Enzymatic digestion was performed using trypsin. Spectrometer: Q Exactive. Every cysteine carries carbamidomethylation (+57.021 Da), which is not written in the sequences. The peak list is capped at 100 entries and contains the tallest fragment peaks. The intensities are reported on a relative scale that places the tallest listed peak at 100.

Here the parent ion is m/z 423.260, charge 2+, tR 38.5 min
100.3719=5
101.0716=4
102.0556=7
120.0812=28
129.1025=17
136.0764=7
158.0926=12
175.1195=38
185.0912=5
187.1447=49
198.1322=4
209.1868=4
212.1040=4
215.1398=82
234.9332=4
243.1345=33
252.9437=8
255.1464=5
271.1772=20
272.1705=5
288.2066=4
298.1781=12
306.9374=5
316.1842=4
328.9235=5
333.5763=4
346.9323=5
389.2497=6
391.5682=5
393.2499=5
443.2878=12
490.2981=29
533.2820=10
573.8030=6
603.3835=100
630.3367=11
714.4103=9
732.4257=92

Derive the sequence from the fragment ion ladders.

Since the precursor at m/z 423.260 has charge 2+, its neutral mass is 844.505 Da.

y fragments, read from the C-terminus, starting with one water and one proton (19.018):
y1 175.1195: +156.1017 = R
y2 288.2066: +113.0871 = L/I
y3 389.2497: +101.0431 = T
y4 490.2981: +101.0484 = T
y5 603.3835: +113.0854 = L/I
y6 732.4257: +129.0422 = E
Subtracting the last y ion from MH+: 113.09 = L/I

Record: peptide IELTTIR, matched; mass 844.502 Da, calculated. These steps cannot tell L from I.

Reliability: firm, 99%
Identified fragments: [(102.0556, "immonium E"), (158.0926, "y1-NH3"), (175.1195, "y1"), (215.1398, "a2"), (243.1345, "b2"), (271.1772, "y2-NH3"), (288.2066, "y2"), (389.2497, "y3"), (490.2981, "y4"), (603.3835, "y5"), (714.4103, "y6-H2O"), (732.4257, "y6")]